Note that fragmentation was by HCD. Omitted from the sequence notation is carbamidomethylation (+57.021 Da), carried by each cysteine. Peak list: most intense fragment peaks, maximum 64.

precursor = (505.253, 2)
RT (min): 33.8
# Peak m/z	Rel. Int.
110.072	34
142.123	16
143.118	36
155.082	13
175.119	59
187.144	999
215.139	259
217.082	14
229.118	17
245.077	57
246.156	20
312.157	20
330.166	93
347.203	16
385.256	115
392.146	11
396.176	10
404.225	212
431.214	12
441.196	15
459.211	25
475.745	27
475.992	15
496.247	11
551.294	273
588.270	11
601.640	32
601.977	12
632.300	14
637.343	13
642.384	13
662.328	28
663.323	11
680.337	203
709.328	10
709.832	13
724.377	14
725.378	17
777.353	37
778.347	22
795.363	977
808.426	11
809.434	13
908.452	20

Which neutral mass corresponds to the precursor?
1008.491 Da, calculated as (m/z − 1.00728) × 2.

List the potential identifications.
TLDEFGTAR
ID confidence: 0.99

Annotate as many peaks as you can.
a2 (187.144), y7 (795.363), y5 (551.294), b2 (215.139), y4 (404.225), y6 (680.337), b3 (330.166), y1 (175.119), int DE (245.077), y7-H2O (777.353), y6-H2O (662.328), b4 (459.211), b3-H2O (312.157), y2 (246.156), y8 (908.452), int LD (229.118), y3 (347.203), b4-H2O (441.196), int DE-CO (217.082), a4 (431.214), b5-H2O (588.270), prec-H2O++ (496.247), int DEF (392.146)

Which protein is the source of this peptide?
Conserved oligomeric Golgi complex subunit 6 (COG6, Q9Y2V7), residues 265 to 273.